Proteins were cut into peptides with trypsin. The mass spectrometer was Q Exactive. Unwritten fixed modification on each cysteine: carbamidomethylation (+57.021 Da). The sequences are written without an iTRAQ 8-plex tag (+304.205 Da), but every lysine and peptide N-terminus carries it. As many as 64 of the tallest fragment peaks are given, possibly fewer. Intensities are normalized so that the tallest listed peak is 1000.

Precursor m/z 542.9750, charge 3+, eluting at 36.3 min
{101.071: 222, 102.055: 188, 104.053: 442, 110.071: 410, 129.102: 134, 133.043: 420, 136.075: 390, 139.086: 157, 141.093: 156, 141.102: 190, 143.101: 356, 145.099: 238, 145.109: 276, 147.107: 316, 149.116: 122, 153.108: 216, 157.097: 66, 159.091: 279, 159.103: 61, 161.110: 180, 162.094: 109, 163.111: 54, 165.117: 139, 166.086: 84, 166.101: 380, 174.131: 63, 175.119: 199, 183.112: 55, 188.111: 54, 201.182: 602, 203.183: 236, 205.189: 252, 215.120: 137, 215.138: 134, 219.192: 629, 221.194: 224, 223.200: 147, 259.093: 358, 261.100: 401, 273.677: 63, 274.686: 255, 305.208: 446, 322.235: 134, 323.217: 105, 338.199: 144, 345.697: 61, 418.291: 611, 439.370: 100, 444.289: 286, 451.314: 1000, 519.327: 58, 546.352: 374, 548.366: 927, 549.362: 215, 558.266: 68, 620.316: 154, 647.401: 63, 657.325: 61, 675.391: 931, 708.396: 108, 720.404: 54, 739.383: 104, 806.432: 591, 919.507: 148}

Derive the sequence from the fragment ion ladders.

The neutral mass calculated from the precursor m/z 542.9750 and charge 3+ is 1625.903 Da.

Reading the y ions from the C-terminus, with water plus a proton (19.018) as the start:
y1 451.314: +432.296 = K(+304.21)
y2 548.366: +97.052 = P
y3 708.396: +160.030 = C(+57.02)
Delta (MH+ - last y): 918.51 = residues left unassigned

b ions, from the N-terminus, starting at a proton (1.007):
b1 418.291: +417.284 = L/I with the terminal +304.21
b2 546.352: +128.061 = Q
b3 675.391: +129.039 = E
b4 806.432: +131.041 = M
b5 919.507: +113.075 = L/I
Spacing between the final b ion and MH+ minus water: 689.39 = residues left unassigned

Record: peptide LQEMICPK, matched; mass 1625.909 Da, calculated. The mass differences alone cannot distinguish L from I.

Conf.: 99%
Fragment assignments: y1 +K (451.314), y2 +P (548.366), y2^2+ (274.686), y3 +C (708.396), b1 +L (418.291), b2 +Q (546.352), b3 +E (675.391), b4 +M (806.432), b5 +I (919.507), a3 (647.401), Q immonium (101.071), E immonium (102.055), M immonium (104.053), C(cam) immonium (133.043), cleaved tag (305.208)